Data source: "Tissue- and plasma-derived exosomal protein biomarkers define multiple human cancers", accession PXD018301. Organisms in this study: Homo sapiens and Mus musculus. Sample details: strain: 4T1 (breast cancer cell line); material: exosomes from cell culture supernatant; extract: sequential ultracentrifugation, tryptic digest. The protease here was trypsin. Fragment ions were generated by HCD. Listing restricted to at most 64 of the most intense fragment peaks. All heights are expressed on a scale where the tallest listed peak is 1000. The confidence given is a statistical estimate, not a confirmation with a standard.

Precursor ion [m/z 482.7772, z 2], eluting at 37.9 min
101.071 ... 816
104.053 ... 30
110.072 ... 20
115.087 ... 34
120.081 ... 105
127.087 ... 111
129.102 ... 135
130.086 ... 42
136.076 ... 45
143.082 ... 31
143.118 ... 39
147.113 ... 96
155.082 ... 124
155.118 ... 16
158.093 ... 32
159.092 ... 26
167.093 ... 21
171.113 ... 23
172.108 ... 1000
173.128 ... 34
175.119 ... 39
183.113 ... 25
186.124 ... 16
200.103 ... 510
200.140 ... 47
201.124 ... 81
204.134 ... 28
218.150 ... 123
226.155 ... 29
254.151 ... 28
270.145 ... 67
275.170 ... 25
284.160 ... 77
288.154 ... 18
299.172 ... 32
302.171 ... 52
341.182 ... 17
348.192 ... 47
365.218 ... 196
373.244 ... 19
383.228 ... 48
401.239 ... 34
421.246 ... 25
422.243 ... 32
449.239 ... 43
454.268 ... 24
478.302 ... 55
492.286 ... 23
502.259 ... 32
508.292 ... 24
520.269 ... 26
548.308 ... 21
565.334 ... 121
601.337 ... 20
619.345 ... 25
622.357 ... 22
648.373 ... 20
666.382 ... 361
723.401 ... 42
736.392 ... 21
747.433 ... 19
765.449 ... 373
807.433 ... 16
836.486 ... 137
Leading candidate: AGAVKDYIK
Certainty: 85%
Lower-ranked matches: something unlisted - 15%
Mods: none
Theoretical neutral mass: 963.5389 Da
Error: +0.9 ppm
Intensity explained: 64%
Cleavages seen: 4 of 8
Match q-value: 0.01
Precursor neutral mass: 963.540 Da
Order not shown by the fragments: A1-G2, K5-I8
Peak labels: a2+ = 101.07 | y1-H2O+ = 129.10 | y1-NH3+ = 130.09 | imm. Y = 136.08 | AV-CO internal = 143.12 | y1+ = 147.11 | AV internal = 171.11 | a3+ = 172.11 | b3+ = 200.10 | b4+ = 299.17 | y6++ = 383.23 | y5-H2O+ = 648.37 | y5+ = 666.38 | y6-H2O+ = 747.43 | y6+ = 765.45 | y7+ = 836.49